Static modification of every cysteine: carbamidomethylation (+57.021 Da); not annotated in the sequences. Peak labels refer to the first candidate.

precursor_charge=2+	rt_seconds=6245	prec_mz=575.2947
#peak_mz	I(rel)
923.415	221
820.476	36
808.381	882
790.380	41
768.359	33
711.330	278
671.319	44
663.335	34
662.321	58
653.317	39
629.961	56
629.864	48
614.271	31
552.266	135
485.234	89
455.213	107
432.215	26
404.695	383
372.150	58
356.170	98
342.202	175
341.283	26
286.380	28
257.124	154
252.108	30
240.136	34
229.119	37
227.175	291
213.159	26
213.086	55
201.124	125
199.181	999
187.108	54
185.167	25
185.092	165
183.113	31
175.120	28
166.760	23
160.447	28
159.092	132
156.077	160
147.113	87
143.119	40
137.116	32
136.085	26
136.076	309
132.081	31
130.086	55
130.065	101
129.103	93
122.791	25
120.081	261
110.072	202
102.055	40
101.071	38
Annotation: 156.077: y_1, 257.124: y_2, 372.150: y_3, 485.234: y_4, 614.271: y_5, 711.330: y_6, 356.170: y_6 2+, 808.381: y_7, 404.695: y_7 2+, 923.415: y_8, 227.175: b_2, 342.202: b_3, 790.380: y_7-H2O, 199.181: a_2, 185.092: internal DP-CO, 201.124: internal ID-CO, 213.086: internal DP, 229.119: internal ID, 455.213: internal PELD, 552.266: internal PPELD, 653.317: internal PPELDT, 102.055: imm(E), 110.072: imm(H)
Peptide call: LIDPPELDTH (secure)
Error: +3.0 ppm
Cleavages seen: 8 of 9
Neutral mass: 1148.575 Da

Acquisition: The sample comes from Homo sapiens. The sample: material: formalin-fixed paraffin-embedded tumor tissue; clinical group: diffuse large B-cell lymphoma; mixed: patient tumor and super-SILAC cell line standard; extract: tryptic peptides, strong anion exchange fractionation. The fragmentation method was HCD.